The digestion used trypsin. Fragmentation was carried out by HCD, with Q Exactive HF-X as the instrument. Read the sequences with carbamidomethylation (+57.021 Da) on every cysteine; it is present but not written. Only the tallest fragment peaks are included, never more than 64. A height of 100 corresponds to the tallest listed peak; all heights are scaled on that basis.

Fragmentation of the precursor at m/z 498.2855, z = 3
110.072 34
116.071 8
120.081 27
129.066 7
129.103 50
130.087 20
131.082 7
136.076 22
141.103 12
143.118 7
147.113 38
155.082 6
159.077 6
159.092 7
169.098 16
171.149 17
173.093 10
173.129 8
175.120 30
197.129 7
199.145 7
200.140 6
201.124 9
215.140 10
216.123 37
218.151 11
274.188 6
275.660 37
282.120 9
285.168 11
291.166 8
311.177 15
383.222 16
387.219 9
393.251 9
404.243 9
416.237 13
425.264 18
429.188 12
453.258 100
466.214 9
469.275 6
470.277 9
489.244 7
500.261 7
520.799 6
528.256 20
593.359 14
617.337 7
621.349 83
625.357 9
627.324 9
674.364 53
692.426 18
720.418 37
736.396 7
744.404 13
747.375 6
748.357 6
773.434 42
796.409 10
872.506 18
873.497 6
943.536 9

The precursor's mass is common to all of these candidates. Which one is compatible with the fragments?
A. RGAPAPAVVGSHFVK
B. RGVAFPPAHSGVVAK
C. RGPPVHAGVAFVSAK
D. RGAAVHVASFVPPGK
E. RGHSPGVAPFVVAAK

The answer is A, RGAPAPAVVGSHFVK.

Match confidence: 99%
Peak labels:
H immonium: 110.072
F immonium: 120.081
int. GA: 129.066
y1-H2O+: 129.103
y1-NH3+: 130.087
int. AP-CO: 141.103
y1+: 147.113
int. AP: 169.098
int. VV-CO: 171.149
y3++: 197.129
int. VV: 199.145
b6++: 275.660
int. GSH: 282.120
b3+: 285.168
b7++: 311.177
y7++: 387.219
y3+: 393.251
a5+: 425.264
int. GSHF: 429.188
b5+: 453.258
y10++: 520.799
y5+: 617.337
b7+: 621.349
y6+: 674.364
a8+: 692.426
b8+: 720.418
y7+: 773.434
y8+: 872.506
y9+: 943.536